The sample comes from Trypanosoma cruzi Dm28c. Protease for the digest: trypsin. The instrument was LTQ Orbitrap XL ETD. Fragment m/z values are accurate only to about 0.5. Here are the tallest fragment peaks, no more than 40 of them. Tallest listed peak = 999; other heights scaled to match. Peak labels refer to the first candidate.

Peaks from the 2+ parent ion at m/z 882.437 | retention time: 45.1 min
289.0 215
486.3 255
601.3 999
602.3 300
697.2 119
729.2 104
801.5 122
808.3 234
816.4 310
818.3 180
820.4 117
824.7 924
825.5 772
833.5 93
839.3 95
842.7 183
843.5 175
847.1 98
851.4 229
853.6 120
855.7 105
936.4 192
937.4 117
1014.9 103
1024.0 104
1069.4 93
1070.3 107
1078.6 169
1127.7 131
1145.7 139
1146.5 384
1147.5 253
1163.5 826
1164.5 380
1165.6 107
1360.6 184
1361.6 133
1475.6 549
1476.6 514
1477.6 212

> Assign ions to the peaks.
y2: 289.0
y6: 808.3
y8: 936.4
y10: 1163.5
y14^2: 824.7
b4: 486.3
b5: 601.3
b6: 729.2
b10: 1069.4
b12: 1360.6
b13: 1475.6
y10-NH3: 1146.5
b5 13C: 602.3
y8 13C: 937.4
y10-NH3 13C: 1147.5
y10 13C: 1164.5
b13 13C: 1476.6

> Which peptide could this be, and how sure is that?
DRLTDQVGALQYDNR, secure, 99%

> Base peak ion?
m/z 601.3 is labelled b5, which refers to the first 5 residues (DRLTD), charge 1+.

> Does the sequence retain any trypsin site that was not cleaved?
No cut occurred after R2, so the count is 1.

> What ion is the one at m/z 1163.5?
m/z 1163.5 corresponds to y10, i.e. the last 10 residues (QVGALQYDNR), charge 1+.